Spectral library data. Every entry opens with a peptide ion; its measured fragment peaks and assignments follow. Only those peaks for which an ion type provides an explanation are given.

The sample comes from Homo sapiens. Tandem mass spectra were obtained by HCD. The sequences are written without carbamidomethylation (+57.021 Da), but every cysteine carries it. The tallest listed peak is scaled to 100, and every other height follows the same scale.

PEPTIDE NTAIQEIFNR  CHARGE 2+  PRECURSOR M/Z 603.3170
120.080 | 10 F immonium; 158.093 | 5 y1-NH3+
175.119 | 24 y1+; 188.103 | 24 a2+
198.087 | 18 b2-H2O+; 199.071 | 8 b2-NH3+
216.097 | 80 b2+; 242.150 | 6 IQ internal
258.109 | 5 QE internal; 259.140 | 6 a3+
269.124 | 18 b3-H2O+; 270.109 | 7 b3-NH3+
272.135 | 10 y2-NH3+; 287.134 | 29 b3+
289.160 | 8 y2+; 371.191 | 9 IQE internal
394.706 | 7 y6-H2O++; 400.219 | 4 b4+
419.205 | 6 y3-NH3+; 436.229 | 24 y3+
549.313 | 31 y4+; 660.349 | 5 y5-H2O+
678.355 | 48 y5+; 788.403 | 10 y6-H2O+
789.384 | 18 y6-NH3+; 806.414 | 100 y6+
919.498 | 76 y7+; 990.534 | 61 y8+
Reliability: 0.99

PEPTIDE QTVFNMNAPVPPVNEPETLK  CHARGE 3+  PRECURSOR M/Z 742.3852
120.082 | 3 F immonium; 129.104 | 2 y1-H2O+
130.088 | 2 y1-NH3+; 147.114 | 4 y1+
169.135 | 9 PV-CO internal; 197.130 | 4 PV internal
230.116 | 1 b2+; 246.093 | 2 NM internal
311.175 | 2 b3-H2O+; 361.248 | 2 y3+
408.229 | 2 PPVN internal; 431.175 | 1 NMNA internal
513.781 | 7 y9++; 537.273 | 5 PPVNE internal
553.302 | 2 y10-H2O++; 562.309 | 100 y10++
572.284 | 1 b5-H2O+; 573.277 | 3 b5-NH3+
587.347 | 8 y5+; 590.300 | 3 b5+
704.316 | 4 b6-NH3+; 721.340 | 2 b6+
817.377 | 2 b7-H2O+; 818.360 | 2 b7-NH3+
830.431 | 6 y7+; 835.377 | 3 b7+
888.409 | 5 b8-H2O+; 889.398 | 15 b8-NH3+
906.423 | 10 b8+; 929.500 | 3 y8+
1026.557 | 13 y9+; 1085.526 | 3 b10-NH3+
1102.544 | 3 b10+; 1123.610 | 38 y10+
1319.740 | 3 y12+
Reliability: 0.99

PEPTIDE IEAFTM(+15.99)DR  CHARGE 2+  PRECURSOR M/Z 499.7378
120.082 | 18 F immonium; 175.120 | 19 y1+
191.119 | 5 AF-CO internal; 201.088 | 2 EA internal
215.141 | 83 a2+; 219.116 | 1 AF internal
243.136 | 69 b2+; 290.148 | 3 y2+
314.174 | 12 b3+; 334.149 | 2 y5-H2O++
343.155 | 7 y5++; 369.668 | 3 y6-H2O++
373.187 | 3 y3-CH4SO+; 437.185 | 8 y3+
474.235 | 12 y4-CH4SO+; 538.233 | 29 y4+
621.304 | 23 y5-CH4SO+; 685.302 | 31 y5+
692.341 | 100 y6-CH4SO+; 738.332 | 3 y6-H2O+
756.340 | 100 y6+; 821.385 | 31 y7-CH4SO+
867.378 | 7 y7-H2O+; 885.385 | 41 y7+
Reliability: 0.99